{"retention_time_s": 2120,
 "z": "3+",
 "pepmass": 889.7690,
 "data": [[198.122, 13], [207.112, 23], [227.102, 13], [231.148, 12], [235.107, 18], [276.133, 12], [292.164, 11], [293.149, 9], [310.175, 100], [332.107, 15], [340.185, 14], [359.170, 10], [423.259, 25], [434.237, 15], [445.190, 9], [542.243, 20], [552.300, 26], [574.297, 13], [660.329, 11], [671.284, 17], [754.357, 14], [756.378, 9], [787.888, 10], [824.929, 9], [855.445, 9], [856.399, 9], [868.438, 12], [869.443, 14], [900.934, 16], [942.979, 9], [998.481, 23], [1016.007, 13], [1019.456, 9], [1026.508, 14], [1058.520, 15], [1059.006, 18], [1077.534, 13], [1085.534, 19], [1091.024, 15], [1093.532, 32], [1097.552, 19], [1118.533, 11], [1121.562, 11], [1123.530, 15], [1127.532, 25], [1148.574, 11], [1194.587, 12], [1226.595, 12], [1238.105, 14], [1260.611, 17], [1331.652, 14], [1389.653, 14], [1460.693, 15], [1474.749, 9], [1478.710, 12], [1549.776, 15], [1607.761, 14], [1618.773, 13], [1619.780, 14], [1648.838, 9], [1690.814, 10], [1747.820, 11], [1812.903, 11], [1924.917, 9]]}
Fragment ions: {"310.175": "y2", "423.259": "y3", "552.300": "y4", "754.357": "y6", "1093.532": "y9", "1549.776": "y13", "1648.838": "y14", "824.929": "y14^2+", "1226.595": "y21^2+", "434.237": "b4", "856.399": "b8", "1019.456": "b9", "1118.533": "b10", "787.888": "b14^2+", "900.934": "b16^2+", "292.164": "y2-H2O", "293.149": "y2-NH3", "1194.587": "y21-CH4SO^2+", "198.122": "b2-H2O", "574.297": "b6-CH4SO", "868.438": "precursor-CH4SO^3+", "276.133": "FAG internal", "332.107": "SDE internal", "340.185": "PEI internal", "445.190": "EISD internal", "542.243": "PEISD internal", "671.284": "PEISDE internal"}
Putative peptide: KSFAGM(ox)FAYVSNRVPEISDELYK, secure, 99%
Chemical formula: C121H183N29O37S
Calculated monoisotopic mass: 2666.3050 Da
Share of listed intensity explained: 48%
Bond coverage: 11 of 22
From protein: 3-hydroxyacyl-CoA dehydrogenase, NAD-binding (Fjoh_4753, A5FAL7)
Residues: 363-385
Observed mass: 2666.285 Da

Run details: The sample material stems from Flavobacterium johnsoniae UW101. Experimental condition: strain: UW101; material: soluble fraction; extract: SDS-PAGE gel bands, trypsin digest. The proteins were cleaved with trypsin. Note that the instrument was Orbitrap Fusion Lumos.